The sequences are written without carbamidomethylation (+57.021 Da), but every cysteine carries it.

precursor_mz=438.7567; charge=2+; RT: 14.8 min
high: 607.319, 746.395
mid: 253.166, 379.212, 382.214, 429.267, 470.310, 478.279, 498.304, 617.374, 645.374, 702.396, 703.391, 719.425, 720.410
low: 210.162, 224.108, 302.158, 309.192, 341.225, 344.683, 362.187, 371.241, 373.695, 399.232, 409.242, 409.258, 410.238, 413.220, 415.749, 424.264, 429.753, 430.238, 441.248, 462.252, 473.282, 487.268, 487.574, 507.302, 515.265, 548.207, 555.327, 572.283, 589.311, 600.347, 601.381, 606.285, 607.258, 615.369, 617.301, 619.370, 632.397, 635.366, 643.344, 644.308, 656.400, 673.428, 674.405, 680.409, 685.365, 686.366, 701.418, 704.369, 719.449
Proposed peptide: LREVFGR
Match probability: 0.99
PTMs: none | Mass error: +1.3 ppm | Explained intensity: 60% | Bonds covered: 6 of 6 | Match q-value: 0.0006 | Observed mass: 875.499 Da
Fragment assignments:
  253.166 b2-NH3+
  362.187 y3-NH3+
  371.241 a3+
  379.212 y3+
  382.214 y6++
  399.232 b3+
  429.753 precursor-H2O++
  430.238 precursor-NH3++
  470.310 a4+
  478.279 y4+
  498.304 b4+
  589.311 y5-H2O+
  607.319 y5+
  617.374 a5+
  645.374 b5+
  674.405 a6+
  685.365 b6-NH3+
  702.396 b6+
  746.395 y6-NH3+

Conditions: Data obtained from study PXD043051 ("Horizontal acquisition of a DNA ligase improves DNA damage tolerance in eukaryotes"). The specimen is from Adineta vaga. Sample conditions: material: whole animal soluble protein extract. Cleaved with trypsin. Spectra from timsTOF Pro.